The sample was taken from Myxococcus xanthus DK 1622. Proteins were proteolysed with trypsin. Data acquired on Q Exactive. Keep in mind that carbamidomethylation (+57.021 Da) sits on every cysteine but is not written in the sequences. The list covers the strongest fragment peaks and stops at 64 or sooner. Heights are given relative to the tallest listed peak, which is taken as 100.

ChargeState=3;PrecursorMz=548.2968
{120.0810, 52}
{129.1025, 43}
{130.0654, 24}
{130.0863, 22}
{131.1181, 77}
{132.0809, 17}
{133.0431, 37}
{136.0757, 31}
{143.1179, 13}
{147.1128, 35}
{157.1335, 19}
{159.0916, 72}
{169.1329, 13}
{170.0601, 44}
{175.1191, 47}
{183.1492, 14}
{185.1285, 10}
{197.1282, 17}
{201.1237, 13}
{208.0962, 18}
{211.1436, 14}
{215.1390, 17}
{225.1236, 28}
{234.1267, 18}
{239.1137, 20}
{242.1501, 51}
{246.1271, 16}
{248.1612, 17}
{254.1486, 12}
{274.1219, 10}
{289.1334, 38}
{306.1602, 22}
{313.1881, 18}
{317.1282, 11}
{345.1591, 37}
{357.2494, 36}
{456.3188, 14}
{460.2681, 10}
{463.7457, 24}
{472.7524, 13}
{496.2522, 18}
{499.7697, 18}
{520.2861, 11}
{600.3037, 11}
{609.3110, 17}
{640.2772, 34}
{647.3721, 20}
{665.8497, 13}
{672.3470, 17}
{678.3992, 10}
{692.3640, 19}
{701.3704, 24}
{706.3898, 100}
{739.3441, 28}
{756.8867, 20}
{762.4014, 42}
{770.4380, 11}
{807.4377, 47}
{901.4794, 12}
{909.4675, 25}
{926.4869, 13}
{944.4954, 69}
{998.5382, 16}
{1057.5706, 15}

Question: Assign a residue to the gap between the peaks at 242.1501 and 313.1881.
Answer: Difference 71.0380, in line with alanine (A) (residue mass 71.0371).

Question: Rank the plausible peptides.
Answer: LQALCIHTPLYGTR, probability 99%

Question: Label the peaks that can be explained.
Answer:
133.0431 → C(cam) immonium
136.0757 → Y immonium
175.1191 → y(1)
225.1236 → b(2)-17
242.1501 → b(2)
313.1881 → b(3)
345.1591 → internal ALC
463.7457 → y(8)-18(2+)
472.7524 → y(8)(2+)
496.2522 → y(4)
520.2861 → y(9)-18(2+)
600.3037 → y(10)-18(2+)
609.3110 → y(10)(2+)
665.8497 → y(11)(2+)
692.3640 → y(12)-18(2+)
701.3704 → y(12)(2+)
706.3898 → y(6)
756.8867 → y(13)-17(2+)
807.4377 → y(7)
926.4869 → y(8)-18
944.4954 → y(8)

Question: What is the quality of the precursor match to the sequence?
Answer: Expected m/z 548.2960; deviation +1.5 ppm.

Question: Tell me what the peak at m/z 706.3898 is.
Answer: The signal at m/z 706.3898 corresponds to y(6), namely the last 6 residues (PLYGTR), charge 1+.

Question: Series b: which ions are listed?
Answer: b2 and b3.